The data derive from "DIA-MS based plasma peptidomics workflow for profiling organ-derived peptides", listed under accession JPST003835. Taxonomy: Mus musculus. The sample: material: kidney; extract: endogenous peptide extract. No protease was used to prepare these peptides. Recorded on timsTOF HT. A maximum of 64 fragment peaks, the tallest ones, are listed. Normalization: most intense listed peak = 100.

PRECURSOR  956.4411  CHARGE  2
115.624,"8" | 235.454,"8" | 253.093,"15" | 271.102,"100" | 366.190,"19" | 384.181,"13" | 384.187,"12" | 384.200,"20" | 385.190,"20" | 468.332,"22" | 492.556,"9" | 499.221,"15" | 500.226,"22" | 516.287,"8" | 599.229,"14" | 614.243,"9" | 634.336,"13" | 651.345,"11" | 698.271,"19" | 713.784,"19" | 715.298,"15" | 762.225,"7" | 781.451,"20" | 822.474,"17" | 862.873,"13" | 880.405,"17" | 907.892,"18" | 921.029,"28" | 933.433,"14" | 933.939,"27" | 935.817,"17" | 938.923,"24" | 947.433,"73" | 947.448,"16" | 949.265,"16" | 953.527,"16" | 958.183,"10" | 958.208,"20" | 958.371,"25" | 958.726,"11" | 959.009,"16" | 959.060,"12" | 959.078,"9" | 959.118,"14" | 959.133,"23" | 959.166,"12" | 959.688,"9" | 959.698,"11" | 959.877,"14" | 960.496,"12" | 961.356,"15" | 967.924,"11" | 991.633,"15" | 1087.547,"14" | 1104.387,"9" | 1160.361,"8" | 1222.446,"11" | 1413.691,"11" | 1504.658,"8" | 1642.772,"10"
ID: VVIRPQEEDMTDDLDH
Certainty: 99%
Mods: none; Monoisotopic mass: 1910.8680 Da; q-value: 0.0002
Assignments: 271.102 y2, 947.433 precursor-H2O++, 468.332 b4, 713.784 y12-H2O++, 822.474 b7, 253.093 y2-H2O, 499.221 y4, 715.298 y6, 961.356 y8, 599.229 int PQEED, 384.187 y3, 1413.691 b12, 614.243 y5